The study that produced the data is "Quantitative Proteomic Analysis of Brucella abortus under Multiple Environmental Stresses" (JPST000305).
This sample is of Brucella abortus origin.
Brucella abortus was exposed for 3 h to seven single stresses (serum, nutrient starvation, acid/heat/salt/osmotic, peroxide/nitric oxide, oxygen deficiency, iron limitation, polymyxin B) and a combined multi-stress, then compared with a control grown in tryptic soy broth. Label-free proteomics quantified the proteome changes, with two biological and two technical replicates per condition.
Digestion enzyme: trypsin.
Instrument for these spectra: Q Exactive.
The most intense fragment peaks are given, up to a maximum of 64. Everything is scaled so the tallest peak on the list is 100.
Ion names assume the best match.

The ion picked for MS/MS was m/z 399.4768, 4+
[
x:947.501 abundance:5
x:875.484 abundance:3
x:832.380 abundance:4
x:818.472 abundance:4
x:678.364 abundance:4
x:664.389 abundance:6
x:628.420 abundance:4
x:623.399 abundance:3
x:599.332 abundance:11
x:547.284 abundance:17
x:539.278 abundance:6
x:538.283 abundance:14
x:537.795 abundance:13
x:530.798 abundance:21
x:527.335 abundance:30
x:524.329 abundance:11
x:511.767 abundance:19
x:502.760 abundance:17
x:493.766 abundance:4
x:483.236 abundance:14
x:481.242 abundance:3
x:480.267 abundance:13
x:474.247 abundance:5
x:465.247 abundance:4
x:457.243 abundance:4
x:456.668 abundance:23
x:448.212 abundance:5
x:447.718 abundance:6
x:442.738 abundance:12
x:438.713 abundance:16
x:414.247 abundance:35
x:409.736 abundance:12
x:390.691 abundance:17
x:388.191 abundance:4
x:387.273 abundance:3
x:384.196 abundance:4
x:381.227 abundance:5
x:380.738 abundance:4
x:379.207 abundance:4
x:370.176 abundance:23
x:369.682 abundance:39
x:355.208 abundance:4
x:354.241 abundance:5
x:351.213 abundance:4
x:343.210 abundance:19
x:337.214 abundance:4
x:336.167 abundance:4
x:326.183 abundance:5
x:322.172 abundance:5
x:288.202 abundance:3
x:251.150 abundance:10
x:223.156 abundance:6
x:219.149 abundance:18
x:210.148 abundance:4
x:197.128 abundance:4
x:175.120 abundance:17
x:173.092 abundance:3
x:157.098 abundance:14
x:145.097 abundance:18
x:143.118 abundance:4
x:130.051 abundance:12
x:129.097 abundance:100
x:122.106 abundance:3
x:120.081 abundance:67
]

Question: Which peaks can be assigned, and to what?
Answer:
157.098  b2
175.120  y1
326.183  y3-NH3
343.210  y3
379.207  AGLH internal
381.227  y7^2+
409.736  y8^2+
414.247  y4
457.243  b10-H2O^2+
465.247  y9-H2O^2+
480.267  y14^3+
527.335  y5
530.798  y10^2+
599.332  y11^2+
664.389  y6
818.472  y8
947.501  y9

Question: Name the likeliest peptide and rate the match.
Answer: GVAGLHLEGPHLAPAR (99%)

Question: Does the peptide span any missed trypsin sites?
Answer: Missed sites: 0.

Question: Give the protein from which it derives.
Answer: NagA, N-acetylglucosamine-6-phosphate deacetylase (nagA, Q579D0), residues 123 to 138.